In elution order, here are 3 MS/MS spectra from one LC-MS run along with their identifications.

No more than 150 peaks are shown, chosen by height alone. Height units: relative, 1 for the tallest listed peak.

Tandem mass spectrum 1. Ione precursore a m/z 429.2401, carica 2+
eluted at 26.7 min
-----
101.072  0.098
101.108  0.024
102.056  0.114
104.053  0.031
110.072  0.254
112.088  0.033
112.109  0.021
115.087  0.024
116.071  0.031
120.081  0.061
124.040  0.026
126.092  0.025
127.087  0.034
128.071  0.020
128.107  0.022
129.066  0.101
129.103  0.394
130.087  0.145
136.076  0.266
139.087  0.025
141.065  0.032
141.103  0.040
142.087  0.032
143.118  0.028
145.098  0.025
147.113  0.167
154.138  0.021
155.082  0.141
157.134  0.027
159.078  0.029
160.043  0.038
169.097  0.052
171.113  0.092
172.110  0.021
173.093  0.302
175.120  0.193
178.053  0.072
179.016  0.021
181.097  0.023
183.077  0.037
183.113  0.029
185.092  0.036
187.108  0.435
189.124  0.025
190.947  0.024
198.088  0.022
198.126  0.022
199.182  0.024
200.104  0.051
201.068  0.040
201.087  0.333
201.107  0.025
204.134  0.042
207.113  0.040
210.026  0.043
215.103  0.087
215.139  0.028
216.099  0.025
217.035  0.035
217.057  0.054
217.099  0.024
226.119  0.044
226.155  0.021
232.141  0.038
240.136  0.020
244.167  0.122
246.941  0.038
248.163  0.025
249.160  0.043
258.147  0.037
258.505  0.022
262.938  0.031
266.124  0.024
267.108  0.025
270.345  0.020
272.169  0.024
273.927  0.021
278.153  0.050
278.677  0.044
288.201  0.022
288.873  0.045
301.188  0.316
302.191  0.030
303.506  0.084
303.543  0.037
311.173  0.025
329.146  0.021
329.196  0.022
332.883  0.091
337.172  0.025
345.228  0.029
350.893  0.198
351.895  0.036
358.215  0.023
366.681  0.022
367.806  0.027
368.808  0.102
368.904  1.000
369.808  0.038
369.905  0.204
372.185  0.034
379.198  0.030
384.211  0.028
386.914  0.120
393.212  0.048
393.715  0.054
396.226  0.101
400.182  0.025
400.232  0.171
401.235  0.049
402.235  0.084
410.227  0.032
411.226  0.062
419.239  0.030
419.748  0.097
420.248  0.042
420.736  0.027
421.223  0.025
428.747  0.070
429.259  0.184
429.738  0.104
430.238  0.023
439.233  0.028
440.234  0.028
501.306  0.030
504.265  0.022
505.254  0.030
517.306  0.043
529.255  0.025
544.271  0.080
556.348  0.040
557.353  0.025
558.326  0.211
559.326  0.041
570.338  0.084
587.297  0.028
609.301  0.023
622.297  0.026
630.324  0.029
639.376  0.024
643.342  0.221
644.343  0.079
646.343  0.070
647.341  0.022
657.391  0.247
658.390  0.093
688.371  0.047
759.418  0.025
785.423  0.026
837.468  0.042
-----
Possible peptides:
* AEVGVTPGK (high)
Molecular formula: C37H64N10O13
Calculated monoisotopic mass: 856.4654 Da
Intensity explained: 30%
Peak identities:
ion	m/z
y1	147.113
y2	204.134
y3	301.188
y4	402.235
y5	501.306
y6	558.326
y7	657.391
y7++	329.196
y8++	393.715
b2	201.087
y1-H2O	129.103
y1-NH3	130.087
y2-NH3	187.108
y7-H2O	639.376
b2-H2O	183.077
a2	173.093
internal GVT-H2O	240.136
internal GVT	258.147
immonium K	101.108
immonium E	102.056
y3 M+1	302.191
y6 M+1	559.326
y7 M+1	658.390

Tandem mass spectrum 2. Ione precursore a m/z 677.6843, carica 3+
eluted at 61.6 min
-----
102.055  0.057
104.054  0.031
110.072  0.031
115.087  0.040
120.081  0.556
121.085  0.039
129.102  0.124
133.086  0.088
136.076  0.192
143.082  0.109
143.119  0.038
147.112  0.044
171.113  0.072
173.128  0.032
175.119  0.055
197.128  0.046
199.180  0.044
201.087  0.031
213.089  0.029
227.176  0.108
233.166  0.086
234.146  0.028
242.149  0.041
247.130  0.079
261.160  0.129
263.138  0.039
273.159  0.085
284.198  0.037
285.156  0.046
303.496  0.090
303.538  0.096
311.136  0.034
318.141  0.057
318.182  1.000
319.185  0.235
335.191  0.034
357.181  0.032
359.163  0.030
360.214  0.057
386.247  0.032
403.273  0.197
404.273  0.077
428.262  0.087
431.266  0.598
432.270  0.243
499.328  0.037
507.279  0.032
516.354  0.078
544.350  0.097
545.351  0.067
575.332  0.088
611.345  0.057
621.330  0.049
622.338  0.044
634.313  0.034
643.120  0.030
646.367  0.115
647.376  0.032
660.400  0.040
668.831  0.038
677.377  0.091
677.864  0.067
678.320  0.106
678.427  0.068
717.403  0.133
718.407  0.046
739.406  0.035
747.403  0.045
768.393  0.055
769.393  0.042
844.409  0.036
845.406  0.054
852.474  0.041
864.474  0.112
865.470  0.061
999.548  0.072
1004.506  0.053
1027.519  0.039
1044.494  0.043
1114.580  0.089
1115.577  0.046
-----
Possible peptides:
* KEAASFIEQYFAAFPGVR (high)
Molecular formula: C96H139N23O26
Calculated monoisotopic mass: 2030.0262 Da
Intensity explained: 23%
Peak identities:
ion	m/z
y1	175.119
y4	428.262
y5	575.332
y6	646.367
y7	717.403
y8	864.474
b6	634.313
b7	747.403
b9	1004.506
immonium E	102.055
immonium F	120.081
immonium Y	136.076
immonium F M+1	121.085
y6 M+1	647.376
y7 M+1	718.407
y8 M+1	865.470

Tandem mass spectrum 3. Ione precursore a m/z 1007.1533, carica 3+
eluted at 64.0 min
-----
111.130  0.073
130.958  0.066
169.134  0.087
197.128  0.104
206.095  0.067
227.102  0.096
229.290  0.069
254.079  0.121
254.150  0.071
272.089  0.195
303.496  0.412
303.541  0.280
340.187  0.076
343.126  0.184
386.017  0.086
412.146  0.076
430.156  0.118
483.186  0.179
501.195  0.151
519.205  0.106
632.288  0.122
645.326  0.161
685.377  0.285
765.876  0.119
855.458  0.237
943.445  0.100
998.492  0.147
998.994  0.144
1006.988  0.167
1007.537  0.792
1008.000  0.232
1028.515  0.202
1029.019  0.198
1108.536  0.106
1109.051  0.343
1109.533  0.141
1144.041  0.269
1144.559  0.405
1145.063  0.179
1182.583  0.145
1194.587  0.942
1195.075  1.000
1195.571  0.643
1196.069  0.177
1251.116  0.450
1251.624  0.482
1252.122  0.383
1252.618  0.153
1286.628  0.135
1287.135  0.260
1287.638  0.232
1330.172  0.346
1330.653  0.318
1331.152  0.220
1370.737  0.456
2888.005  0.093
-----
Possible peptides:
* DSSASAITAC[+57.0215]GLLEIASQLDESDPERQR (fairly high)
Molecular formula: C122H203N37O50S
Calculated monoisotopic mass: 3018.4200 Da
Intensity explained: 41%
Peak identities:
ion	m/z
y5	685.377
y13++	765.876
y18++	1028.515
y19++	1108.536
y20++	1144.041
y21++	1194.587
y22++	1251.116
y23++	1286.628
y24++	1330.172
b6	519.205
b7	632.288
b3-H2O	272.089
b4-H2O	343.126
b5-H2O	430.156
b6-H2O	501.195
internal PE	227.102
y18++ M+1	1029.019
y22++ M+1	1251.624
y22++ M+2	1252.122
y22++ M+3	1252.618
y23++ M+1	1287.135
y23++ M+2	1287.638

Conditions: The sample material stems from Cohnella sp. The enzyme used for digestion was trypsin. Instrument = Q Exactive HF; fragmentation = HCD.